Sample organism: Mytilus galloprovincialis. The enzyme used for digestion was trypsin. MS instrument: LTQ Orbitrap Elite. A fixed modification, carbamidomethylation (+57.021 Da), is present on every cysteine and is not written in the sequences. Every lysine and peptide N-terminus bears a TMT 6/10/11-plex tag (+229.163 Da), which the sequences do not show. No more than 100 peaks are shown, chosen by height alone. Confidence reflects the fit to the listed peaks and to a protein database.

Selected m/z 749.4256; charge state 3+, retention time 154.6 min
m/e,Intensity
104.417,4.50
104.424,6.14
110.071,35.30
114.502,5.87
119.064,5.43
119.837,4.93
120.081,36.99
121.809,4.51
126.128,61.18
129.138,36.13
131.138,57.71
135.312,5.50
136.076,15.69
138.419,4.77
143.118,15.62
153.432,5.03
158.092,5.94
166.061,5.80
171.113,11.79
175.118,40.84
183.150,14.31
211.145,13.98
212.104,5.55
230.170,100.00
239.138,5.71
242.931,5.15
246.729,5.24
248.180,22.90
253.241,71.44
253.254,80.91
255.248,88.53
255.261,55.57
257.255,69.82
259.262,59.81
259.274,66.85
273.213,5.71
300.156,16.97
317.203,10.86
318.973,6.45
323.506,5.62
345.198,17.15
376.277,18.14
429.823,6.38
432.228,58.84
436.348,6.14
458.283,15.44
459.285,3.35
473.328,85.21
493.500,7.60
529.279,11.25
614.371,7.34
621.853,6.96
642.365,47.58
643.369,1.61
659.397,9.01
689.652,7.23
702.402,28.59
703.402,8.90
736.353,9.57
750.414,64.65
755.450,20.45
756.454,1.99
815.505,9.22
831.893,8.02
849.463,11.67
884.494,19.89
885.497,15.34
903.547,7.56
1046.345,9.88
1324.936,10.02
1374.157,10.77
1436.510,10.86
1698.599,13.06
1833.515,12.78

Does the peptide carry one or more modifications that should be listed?
Yes, the peptide has oxidation on M9.

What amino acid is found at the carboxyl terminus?
R, that is, arginine.

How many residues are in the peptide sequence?
15 amino acid residues.

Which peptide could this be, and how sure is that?
SDPLLEISM[+15.9949]ISPWKR [very high]

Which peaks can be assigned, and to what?
| m/z | ion |
|---|---|
| 126.128 | reporter ion |
| 129.138 | reporter ion |
| 131.138 | reporter ion |
| 158.092 | y1-NH3 |
| 175.118 | y1 |
| 230.170 | intact tag |
| 317.203 | b1 |
| 432.228 | b2 |
| 529.279 | b3 |
| 614.371 | a4 |
| 642.365 | b4 |
| 643.369 | b4 iso1 |
| 755.450 | b5 |
| 756.454 | b5 iso1 |
| 815.505 | y4 |
| 884.494 | b6 |
| 885.497 | b6 iso1 |

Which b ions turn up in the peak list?
b1, b2, b3, b4, b5 and b6.

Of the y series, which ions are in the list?
y1 and y4.

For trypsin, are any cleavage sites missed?
The count is 1, after K14.

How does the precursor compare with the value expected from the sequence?
Theoretical m/z = 749.4255, thus error = +0.2 ppm.